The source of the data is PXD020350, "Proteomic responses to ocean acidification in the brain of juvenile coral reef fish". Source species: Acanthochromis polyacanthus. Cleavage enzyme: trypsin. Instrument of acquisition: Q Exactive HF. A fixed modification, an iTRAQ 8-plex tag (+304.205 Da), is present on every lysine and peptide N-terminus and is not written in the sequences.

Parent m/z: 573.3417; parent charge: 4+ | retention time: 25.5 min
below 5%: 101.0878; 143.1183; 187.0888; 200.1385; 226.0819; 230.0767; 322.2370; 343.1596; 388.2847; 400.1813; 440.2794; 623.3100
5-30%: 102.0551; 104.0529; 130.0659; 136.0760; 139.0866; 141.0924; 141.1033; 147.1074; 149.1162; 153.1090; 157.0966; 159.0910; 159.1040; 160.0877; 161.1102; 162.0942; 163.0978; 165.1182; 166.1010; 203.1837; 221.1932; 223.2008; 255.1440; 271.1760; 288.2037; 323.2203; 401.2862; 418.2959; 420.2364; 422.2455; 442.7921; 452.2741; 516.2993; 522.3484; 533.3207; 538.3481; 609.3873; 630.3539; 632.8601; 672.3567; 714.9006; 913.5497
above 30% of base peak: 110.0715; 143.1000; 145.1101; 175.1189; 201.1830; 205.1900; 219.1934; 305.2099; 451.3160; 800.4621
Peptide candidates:
1) FKHENIIGINDIIR | very high, 99%
Modified residues: only the fixed ones | Elemental formula: C90[13C]14H172N28[15N]2O27 | Monoisotopic mass: 2289.3419 Da | Bond coverage: 9 of 13 | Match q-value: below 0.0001 | Order not shown by the fragments: H3-N5, G8-I9, N10-D11
Labelled peaks: 175.1189 y1+, 288.2037 y2+, 401.2862 y3+, 630.3539 y5+, 800.4621 y7+, 913.5497 y8+, 452.2741 b1+, 442.7921 b2++, 632.8601 b5++, 422.2455 b5+++, 271.1760 y2-NH3+, 343.1596 internal-IND, 400.1813 internal-GIND, 102.0551 E immonium, 110.0715 H immonium, 305.2099 whole tag